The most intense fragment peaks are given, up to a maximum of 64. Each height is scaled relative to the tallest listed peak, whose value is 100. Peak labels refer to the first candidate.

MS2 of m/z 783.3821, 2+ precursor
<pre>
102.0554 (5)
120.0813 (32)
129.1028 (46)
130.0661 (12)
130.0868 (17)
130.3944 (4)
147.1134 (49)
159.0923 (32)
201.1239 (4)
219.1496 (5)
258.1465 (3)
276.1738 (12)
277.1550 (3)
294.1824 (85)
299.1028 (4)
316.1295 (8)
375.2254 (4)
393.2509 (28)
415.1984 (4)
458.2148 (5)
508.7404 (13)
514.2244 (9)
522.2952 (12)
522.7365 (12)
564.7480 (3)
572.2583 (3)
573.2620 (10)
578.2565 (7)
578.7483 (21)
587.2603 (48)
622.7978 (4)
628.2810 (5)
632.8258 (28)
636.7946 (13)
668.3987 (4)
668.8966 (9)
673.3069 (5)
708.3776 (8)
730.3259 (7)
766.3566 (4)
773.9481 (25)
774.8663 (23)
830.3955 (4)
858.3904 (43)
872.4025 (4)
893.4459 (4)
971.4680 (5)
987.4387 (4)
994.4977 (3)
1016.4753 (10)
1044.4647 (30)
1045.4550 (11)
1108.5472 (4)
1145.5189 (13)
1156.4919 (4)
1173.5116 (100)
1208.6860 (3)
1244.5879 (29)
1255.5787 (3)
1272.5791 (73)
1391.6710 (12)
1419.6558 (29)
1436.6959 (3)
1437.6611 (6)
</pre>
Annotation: 102.0554 immonium E, 120.0813 immonium F, 129.1028 y1-H2O, 130.0868 y1-NH3, 147.1134 y1, 159.0923 immonium W, 276.1738 y2-H2O, 277.1550 y2-NH3, 294.1824 y2, 316.1295 internal-WE, 393.2509 y3, 415.1984 internal-WEV, 458.2148 b3, 514.2244 b8-NH3++, 522.2952 y4, 522.7365 b8++, 572.2583 b4, 578.2565 b9-H2O++, 578.7483 b9-NH3++, 587.2603 b9++, 628.2810 b10-NH3++, 632.8258 y10++, 636.7946 b10++, 673.3069 b5, 708.3776 y5, 730.3259 b6, 774.8663 precursor-NH3++, 830.3955 a7, 858.3904 b7, 893.4459 y7, 994.4977 y8, 1016.4753 a8, 1044.4647 b8, 1108.5472 y9, 1145.5189 a9, 1156.4919 b9-NH3, 1173.5116 b9, 1244.5879 a10, 1272.5791 b10, 1419.6558 b11
Sequences that fit: {"WDRNTGQWEVFK": 0.99}
Formula: C72H100N20O20
Monoisotopic mass: 1564.7423 Da
Mass error: +4.7 ppm
Share of listed intensity explained: 84%
Bond coverage: 10 of 11
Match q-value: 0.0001
Protein: Adenylylsulfate reductase subunit A (SAMN02745219_03058, A0A1M6L506)
Protein positions: 608-619
Observed mass: 1564.750 Da

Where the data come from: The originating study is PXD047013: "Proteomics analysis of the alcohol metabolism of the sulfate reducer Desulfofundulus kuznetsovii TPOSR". Sample from Desulfofundulus sp. TPOSR. Recorded for this sample: strain: TPOSR (DSM 110707); genome: GCF_011393055.1; material: cells; treatment: lactate (20 mM) as electron donor; time: mid-exponential phase. The sample was digested using trypsin. Note that the data were acquired on Orbitrap Exploris 480 with HCD fragmentation.